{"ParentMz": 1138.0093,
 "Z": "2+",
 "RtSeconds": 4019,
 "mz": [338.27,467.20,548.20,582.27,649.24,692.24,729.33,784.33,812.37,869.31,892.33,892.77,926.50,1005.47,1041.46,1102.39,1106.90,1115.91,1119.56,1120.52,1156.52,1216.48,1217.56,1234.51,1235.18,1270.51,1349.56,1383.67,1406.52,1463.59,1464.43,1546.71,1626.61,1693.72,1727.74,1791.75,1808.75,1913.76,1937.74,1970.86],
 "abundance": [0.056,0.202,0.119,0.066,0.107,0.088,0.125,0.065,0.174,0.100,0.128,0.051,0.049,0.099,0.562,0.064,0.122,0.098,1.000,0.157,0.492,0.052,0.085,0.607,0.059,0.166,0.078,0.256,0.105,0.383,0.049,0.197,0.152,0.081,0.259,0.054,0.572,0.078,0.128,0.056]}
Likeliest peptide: (+304.21)-GGETYGGDDNLYFDEYR, secure
Elemental formula: C94[13C]7H140N22[15N]2O36 | Mass error: +0.1 ppm | Matched intensity: 94% | Bond coverage: 14 of 16 | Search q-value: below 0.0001 | Source protein: Zinc carboxypeptidase (KY5_1872c, A0A291Q522) | Position in protein: 507-523 | Order not fixed by the main ion series: G2-E3, Y16-R17
Fragment annotation: y2 (338.27), y3 (467.20), b3 (548.20), y4 (582.27), b4 (649.24), y5 (729.33), a5 (784.33), b5 (812.37), b6 (869.31), y6 (892.33), b7 (926.50), y7 (1005.47), b8 (1041.46), y8-NH3 (1102.39), y8 (1119.56), y8 isotope (1120.52), b9 (1156.52), y9-H2O (1216.48), y9-NH3 (1217.56), y9 (1234.51), b10 (1270.51), y10 (1349.56), b11 (1383.67), y11 (1406.52), y12 (1463.59), y12 isotope (1464.43), b12 (1546.71), y13 (1626.61), b13 (1693.72), y14 (1727.74), b14-NH3 (1791.75), b14 (1808.75), y16 (1913.76), b15 (1937.74)

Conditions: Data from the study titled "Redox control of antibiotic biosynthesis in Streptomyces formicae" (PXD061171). The sample was sourced from Streptomyces formicae. The sample: material: whole-cell biomass; medium: SFM agar; time: 5 days growth. Digestion of the proteins employed trypsin. The peptide ions were fragmented by CID; the mass spectrometer was Orbitrap Eclipse. MS2 resolution: low (0.5 m/z tolerance).